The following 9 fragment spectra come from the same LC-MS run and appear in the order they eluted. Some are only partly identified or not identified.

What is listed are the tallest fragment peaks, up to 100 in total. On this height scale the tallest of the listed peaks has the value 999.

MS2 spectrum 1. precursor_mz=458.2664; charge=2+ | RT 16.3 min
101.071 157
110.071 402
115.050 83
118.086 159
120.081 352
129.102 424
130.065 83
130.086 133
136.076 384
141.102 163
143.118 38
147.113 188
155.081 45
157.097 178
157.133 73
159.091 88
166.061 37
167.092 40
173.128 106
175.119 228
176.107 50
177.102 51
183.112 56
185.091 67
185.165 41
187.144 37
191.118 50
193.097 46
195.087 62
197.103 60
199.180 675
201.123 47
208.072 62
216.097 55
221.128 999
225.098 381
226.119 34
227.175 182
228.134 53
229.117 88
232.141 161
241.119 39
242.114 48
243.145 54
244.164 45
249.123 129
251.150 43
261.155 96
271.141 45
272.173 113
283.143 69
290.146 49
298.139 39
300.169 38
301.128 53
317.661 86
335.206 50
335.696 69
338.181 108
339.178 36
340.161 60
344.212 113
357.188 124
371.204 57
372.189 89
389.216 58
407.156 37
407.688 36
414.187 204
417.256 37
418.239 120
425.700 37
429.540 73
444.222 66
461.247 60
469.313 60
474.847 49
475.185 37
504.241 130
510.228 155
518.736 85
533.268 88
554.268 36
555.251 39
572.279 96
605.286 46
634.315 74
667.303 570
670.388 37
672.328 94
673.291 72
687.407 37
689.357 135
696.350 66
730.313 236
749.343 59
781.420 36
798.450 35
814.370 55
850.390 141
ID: no peptide assigned

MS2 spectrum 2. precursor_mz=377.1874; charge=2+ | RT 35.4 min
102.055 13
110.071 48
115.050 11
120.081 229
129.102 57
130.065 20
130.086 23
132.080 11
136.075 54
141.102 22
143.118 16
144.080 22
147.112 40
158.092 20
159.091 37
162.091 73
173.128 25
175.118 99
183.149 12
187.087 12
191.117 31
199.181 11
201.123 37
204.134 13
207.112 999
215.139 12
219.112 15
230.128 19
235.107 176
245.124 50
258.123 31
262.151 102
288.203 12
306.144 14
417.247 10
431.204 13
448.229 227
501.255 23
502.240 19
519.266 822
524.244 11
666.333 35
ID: unknown

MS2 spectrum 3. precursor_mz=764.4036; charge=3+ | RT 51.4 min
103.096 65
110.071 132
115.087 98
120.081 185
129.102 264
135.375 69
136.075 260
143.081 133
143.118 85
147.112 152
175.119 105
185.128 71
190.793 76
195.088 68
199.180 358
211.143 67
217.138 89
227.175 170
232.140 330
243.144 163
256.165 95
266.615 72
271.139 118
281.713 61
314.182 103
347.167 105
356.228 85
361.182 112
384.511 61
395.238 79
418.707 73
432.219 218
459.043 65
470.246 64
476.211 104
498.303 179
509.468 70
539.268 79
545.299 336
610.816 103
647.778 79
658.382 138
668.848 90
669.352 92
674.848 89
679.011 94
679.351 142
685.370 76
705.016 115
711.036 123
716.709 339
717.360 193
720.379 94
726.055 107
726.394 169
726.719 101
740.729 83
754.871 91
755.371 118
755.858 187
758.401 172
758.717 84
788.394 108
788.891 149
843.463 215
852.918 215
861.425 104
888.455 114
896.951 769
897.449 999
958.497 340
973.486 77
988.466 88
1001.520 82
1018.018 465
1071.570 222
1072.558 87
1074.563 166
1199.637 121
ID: none found

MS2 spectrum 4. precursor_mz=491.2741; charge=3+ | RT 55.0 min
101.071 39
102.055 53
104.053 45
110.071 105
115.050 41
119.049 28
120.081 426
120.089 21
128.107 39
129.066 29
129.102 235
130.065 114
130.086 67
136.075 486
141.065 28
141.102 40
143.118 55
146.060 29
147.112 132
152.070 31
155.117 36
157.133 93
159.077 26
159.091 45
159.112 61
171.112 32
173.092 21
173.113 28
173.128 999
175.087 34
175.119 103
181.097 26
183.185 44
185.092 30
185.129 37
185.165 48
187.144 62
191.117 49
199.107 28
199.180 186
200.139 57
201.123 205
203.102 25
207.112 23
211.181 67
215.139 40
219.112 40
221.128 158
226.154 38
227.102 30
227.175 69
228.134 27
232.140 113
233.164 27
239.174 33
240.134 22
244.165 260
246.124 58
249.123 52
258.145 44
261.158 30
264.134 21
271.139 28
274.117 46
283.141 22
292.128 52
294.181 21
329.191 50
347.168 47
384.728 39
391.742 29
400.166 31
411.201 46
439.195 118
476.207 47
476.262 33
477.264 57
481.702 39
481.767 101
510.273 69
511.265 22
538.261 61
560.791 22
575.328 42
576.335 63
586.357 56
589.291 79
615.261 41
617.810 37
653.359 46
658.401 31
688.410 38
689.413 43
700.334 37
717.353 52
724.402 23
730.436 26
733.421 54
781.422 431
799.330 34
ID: not identified

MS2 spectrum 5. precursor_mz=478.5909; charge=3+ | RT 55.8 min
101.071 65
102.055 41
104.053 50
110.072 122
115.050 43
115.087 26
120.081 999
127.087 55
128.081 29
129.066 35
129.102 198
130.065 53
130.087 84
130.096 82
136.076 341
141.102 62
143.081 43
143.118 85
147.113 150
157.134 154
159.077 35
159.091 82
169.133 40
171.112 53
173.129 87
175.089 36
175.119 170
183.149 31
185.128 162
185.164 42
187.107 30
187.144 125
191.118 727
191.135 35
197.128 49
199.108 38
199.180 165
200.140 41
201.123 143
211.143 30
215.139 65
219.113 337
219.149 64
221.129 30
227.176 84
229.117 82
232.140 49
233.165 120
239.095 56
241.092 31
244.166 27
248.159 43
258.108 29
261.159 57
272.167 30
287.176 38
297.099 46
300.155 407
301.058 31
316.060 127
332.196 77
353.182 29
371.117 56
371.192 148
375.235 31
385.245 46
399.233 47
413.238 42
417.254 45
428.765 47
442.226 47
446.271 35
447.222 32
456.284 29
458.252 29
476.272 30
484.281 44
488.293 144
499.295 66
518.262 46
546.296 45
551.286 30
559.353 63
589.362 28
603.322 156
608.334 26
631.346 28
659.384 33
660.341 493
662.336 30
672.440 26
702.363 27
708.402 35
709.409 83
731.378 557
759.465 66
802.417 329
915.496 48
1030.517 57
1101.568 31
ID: no reliable match

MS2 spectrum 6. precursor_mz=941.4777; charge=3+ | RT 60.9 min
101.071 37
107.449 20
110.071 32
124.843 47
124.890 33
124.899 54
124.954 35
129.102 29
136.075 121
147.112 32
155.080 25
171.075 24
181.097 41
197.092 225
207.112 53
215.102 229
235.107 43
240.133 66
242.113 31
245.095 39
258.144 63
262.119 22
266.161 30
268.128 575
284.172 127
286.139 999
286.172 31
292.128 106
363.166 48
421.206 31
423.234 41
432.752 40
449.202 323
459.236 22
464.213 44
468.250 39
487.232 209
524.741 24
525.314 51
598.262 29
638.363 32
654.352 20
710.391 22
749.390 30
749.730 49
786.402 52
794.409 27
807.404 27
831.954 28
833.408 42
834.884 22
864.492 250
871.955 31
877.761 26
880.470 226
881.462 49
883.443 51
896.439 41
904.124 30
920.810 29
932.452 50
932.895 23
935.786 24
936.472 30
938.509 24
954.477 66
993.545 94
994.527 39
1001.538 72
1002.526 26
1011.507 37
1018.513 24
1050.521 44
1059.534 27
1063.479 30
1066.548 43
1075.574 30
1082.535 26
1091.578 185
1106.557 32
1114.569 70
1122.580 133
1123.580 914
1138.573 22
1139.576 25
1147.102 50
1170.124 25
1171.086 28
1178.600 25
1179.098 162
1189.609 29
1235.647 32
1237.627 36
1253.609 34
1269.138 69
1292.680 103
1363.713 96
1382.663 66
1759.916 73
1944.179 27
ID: no reliable match

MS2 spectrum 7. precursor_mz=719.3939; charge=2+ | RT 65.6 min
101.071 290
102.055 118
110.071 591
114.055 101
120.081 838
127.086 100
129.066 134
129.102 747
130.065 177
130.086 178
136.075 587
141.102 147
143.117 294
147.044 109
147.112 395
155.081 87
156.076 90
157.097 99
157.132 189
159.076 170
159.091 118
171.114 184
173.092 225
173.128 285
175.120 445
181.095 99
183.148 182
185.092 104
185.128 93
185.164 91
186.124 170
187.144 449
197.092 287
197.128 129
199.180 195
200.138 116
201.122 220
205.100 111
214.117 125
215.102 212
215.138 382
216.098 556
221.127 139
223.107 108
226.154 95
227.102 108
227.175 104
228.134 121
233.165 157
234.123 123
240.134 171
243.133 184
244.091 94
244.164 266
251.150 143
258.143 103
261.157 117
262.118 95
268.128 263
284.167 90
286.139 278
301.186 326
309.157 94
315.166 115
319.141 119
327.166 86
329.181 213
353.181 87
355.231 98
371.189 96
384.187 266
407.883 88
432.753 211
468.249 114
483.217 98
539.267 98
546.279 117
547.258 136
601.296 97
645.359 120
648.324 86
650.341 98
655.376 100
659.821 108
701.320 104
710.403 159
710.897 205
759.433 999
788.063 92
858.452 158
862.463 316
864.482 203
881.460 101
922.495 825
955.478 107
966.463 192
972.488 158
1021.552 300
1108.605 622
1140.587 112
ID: no reliable match
Part of the spectrum fits: TGGISVYPLTSSVR (2+, m/z 718.89): 159.08 b2+ | 175.12 y1+ | 216.10 b3+ | 329.18 b4+ | 759.43 y7+ | 922.50 y8+ | 1108.61 y10+

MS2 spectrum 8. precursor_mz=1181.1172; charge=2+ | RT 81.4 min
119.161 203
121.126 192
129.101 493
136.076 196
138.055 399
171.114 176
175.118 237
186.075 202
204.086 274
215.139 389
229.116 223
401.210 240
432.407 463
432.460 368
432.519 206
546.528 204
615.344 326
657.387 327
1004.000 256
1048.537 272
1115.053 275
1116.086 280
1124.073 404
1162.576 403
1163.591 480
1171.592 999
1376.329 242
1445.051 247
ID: no peptide assigned

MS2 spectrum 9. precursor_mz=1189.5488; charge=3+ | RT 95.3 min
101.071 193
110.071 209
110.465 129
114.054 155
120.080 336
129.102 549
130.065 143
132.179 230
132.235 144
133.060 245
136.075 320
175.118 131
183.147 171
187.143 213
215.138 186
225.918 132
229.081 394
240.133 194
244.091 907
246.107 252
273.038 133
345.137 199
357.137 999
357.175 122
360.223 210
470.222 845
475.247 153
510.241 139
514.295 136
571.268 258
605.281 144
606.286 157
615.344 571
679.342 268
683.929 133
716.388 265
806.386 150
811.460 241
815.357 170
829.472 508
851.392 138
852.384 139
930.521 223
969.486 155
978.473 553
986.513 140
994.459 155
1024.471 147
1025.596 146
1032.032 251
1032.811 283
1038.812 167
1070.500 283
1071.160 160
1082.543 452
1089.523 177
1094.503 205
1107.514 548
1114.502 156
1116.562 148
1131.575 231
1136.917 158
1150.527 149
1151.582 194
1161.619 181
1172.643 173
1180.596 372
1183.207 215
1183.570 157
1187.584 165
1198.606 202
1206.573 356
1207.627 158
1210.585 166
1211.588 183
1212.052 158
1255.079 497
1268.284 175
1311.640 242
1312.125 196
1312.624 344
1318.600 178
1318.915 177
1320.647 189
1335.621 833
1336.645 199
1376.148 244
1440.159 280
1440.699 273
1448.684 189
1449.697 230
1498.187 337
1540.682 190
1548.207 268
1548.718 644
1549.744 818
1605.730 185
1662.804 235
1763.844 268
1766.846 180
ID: none found

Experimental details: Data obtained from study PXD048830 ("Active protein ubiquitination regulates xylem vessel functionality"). The analysed material came from Arabidopsis thaliana. Arabidopsis seedlings carrying inducible VND7-VP16-GR, vector control, and seiv6 or seiv9 suppressor mutants were treated with dexamethasone or DMSO for 6 h. Ubiquitinated peptides were enriched and profiled to see how VND7 induction changes ubiquitination and how seiv mutations disturb it. The sample: material: seedling; treatment: dexamethasone (DEX); dose: 10 uM; time: 6 h; medium: Murashige and Skoog medium; extract: ubiquitin remnant (K-ε-GG) peptide immunoprecipitation. Cleavage enzyme: trypsin. Run on Q Exactive Plus, fragmented with HCD.